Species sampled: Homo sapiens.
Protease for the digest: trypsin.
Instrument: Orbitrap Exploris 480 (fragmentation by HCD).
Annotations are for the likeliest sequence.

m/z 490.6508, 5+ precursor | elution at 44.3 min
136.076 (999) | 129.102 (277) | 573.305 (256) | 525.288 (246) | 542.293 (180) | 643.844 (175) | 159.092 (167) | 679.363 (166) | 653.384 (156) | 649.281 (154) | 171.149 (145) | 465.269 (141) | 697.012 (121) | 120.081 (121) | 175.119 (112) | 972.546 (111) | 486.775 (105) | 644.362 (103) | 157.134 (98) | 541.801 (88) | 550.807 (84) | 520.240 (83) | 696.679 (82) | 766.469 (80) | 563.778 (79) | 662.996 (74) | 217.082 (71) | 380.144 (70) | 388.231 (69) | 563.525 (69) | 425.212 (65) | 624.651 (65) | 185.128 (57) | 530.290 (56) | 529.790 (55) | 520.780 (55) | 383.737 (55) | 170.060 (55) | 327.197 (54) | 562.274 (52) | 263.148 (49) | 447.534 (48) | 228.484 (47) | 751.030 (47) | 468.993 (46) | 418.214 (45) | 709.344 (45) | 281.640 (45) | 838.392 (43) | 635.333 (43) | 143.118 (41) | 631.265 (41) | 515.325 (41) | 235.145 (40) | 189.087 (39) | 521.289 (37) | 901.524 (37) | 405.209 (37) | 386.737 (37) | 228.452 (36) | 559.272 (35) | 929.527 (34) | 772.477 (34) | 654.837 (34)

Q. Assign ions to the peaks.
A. 175.119 is y1 +R, 425.212 is y3 +YS, 562.274 is y4 +H, 281.640 is y4²⁺, 709.344 is y5 +F, 838.392 is y6 +E, 624.651 is y14³⁺, 662.996 is y15³⁺ +D, 696.679 is y16³⁺ +T, 751.030 is y17³⁺ +Y, 171.149 is a2, 380.144 is YTD internal, 120.081 is imm. F, 136.076 is imm. Y, 697.012 is y16³⁺ iso1

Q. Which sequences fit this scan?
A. VVYTDHQRLELEKEFHYSR
Est. probability: 99%
Probable second peptide in the scan: KFEDEYSEYLKHNVR, charge 4, m/z 489.99; its peaks: 388.231 is y3, 520.240 is b4, 525.288 is y4, 649.281 is b5, 653.384 is y5, 766.469 is y6, 929.527 is y7